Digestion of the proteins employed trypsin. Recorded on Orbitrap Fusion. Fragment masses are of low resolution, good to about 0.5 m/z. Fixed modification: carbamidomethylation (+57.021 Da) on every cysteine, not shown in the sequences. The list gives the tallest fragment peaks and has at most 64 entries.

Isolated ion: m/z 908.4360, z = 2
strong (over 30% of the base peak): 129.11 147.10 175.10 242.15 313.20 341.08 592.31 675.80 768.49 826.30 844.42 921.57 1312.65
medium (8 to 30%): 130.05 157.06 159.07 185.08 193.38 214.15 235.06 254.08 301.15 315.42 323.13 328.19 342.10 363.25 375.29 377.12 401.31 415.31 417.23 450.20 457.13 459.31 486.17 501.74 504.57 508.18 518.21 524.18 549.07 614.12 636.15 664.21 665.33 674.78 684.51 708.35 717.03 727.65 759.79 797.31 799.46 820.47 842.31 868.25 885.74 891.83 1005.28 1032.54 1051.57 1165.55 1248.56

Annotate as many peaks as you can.
ion	m/z
y1 +K	147.10
y3 +TE	377.12
y5 +KS	592.31
y7 +ID	820.47
y8 +T	921.57
y10 +DE	1165.55
y11 +F	1312.65
b2 +SP	185.08
b3 +G	242.15
b4 +V	341.08
y1-18	129.11
y9-18	1032.54
b4-18	323.13
b5-18	486.17
a2	157.06
a3	214.15
a4	313.20

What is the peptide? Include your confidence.
SPGVYFDETIDKSTEK (almost certain, 99%)

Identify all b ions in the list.
b2, b3 and b4.

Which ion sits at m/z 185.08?
Identity of m/z 185.08: b2 - the first 2 residues (SP), charge 1+.

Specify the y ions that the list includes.
y1, y3, y5, y7, y8, y10 and y11.